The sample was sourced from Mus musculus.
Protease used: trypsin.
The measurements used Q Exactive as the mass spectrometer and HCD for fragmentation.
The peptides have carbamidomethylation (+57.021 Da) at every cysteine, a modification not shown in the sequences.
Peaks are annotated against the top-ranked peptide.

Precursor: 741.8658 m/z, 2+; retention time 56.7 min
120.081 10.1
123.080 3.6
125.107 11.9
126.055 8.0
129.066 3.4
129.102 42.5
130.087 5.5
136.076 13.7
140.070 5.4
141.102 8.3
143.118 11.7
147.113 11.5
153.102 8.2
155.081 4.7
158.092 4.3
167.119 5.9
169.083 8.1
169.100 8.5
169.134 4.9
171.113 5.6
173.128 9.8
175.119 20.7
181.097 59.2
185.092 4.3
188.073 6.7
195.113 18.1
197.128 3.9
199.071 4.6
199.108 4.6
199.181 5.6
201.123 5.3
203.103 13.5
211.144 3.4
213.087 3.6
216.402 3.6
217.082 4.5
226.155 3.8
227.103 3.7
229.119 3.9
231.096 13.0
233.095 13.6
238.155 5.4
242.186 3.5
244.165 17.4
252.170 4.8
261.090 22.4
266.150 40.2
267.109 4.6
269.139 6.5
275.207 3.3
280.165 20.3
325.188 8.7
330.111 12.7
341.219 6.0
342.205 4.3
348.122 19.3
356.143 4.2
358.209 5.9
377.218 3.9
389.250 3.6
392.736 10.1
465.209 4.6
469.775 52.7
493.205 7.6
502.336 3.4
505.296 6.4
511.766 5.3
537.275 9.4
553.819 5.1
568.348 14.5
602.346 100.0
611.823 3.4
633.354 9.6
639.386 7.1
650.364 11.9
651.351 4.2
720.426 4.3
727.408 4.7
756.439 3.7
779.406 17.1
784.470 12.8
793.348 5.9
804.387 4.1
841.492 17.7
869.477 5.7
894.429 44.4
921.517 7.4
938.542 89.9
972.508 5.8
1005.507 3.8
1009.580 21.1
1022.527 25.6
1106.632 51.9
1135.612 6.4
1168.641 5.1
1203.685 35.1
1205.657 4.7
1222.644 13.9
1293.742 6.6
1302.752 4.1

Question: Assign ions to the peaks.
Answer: 175.119: y1 +R, 537.275: y4 +NFT, 650.364: y5 +I, 779.406: y6 +E, 894.429: y7 +D, 1022.527: y8 +K, 511.766: y8^2, 1135.612: y9 +L, 1222.644: y10 +S, 611.823: y10^2, 261.090: b2 +ME, 348.122: b3 +S, 158.092: y1-NH3, 1005.507: y8-NH3, 330.111: b3-H2O, 233.095: a2, 120.081: Imm-F

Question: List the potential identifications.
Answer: MESLKDEINFTR
Estimated probability: 0.99

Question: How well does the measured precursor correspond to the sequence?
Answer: Referenced to the computed m/z of 741.8665, the error is -0.9 ppm.

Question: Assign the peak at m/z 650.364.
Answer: The ion y5 accounts for m/z 650.364: the last 5 residues (INFTR), charge 1+.

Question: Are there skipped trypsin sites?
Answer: The count is 1, after K5.